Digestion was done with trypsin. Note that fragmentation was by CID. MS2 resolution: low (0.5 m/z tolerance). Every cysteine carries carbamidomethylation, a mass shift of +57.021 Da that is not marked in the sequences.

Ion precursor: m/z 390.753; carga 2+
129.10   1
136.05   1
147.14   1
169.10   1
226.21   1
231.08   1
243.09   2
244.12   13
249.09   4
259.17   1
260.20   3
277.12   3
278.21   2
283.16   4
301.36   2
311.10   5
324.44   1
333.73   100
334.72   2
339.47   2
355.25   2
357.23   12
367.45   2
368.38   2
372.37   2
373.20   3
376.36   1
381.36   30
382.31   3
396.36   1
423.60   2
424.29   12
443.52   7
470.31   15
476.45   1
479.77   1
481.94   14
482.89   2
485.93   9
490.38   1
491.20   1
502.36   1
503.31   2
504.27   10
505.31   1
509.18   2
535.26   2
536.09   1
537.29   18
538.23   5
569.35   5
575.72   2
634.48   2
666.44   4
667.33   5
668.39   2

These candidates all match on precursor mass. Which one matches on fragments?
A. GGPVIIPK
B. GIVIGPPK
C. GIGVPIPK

Which one? A, GGPVIIPK.

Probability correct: 99%
Annotated peaks: 244.12 (y2) | 283.16 (a4) | 311.10 (b4) | 333.73 (y6^2+) | 357.23 (y3) | 381.36 (p-H2O^2+) | 424.29 (b5) | 470.31 (y4) | 537.29 (b6) | 538.23 (b6 13C) | 569.35 (y5) | 666.44 (y6)